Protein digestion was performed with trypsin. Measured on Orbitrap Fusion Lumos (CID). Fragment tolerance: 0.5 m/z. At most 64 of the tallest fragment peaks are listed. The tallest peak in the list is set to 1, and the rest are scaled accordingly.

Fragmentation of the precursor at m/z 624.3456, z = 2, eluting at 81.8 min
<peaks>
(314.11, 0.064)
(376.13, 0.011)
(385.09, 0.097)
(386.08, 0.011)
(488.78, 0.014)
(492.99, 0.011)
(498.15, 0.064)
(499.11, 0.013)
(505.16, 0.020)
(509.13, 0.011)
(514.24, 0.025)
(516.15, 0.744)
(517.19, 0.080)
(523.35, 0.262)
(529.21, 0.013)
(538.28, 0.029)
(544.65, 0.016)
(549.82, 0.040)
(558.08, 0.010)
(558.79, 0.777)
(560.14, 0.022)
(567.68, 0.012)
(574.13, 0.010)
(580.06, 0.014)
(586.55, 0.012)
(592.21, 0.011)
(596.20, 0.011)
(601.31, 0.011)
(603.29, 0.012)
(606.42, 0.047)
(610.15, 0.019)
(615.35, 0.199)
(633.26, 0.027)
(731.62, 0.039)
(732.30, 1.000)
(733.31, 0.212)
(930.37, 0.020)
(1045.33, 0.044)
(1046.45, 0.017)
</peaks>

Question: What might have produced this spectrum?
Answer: [+229.1629]-FQQVPTDAL, very high, 99%

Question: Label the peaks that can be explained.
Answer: y(5)-H2O (498.15), y(5)-H2O isotope (499.11), y(5) (516.15), y(5) isotope (517.19), b(3) (633.26), b(4) (732.30), b(4) isotope (733.31), b(6) (930.37), b(7) (1045.33), b(7) isotope (1046.45)

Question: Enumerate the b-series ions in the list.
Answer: b3, b4, b6 and b7.

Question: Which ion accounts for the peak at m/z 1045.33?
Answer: The m/z 1045.33 peak is b(7), meaning the first 7 residues (FQQVPTD), charge 1+.